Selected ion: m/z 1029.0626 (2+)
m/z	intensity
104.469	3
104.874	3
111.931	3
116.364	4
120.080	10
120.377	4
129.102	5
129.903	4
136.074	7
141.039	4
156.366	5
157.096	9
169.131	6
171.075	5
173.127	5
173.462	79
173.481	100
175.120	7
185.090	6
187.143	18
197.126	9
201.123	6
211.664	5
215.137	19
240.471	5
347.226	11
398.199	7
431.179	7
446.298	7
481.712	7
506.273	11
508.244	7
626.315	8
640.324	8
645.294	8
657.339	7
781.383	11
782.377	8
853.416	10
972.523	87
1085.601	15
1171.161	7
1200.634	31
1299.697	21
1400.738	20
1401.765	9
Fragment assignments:
- 347.226: y3 +SLK
- 446.298: y4 +V
- 972.523: y9
- 1085.601: y10 +I
- 1200.634: y11 +D
- 1299.697: y12 +V
- 1400.738: y13 +T
- 215.137: b2 +TI
- 657.339: b6
- 129.102: y1-H2O
- 197.126: b2-H2O
- 640.324: b6-NH3
- 187.143: a2
- 398.199: internal PSNV
Putative IDs:
- TILSNQTVDIPSNVEVSLK | probable
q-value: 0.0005
Source protein: Large ribosomal subunit protein uL6 (ROHU_021475, A0A498MXQ4)
Residues: 3-21
Taxon: Labeo rohita

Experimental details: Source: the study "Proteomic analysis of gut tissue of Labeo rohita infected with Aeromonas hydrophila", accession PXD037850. The sample derives from Labeo rohita. Sample details: material: intestine tissue; treatment: vehicle (PBS injection); time: 48 hours post infection. Protein digestion was performed with trypsin. The measurements used Orbitrap Fusion as the mass spectrometer and HCD for fragmentation.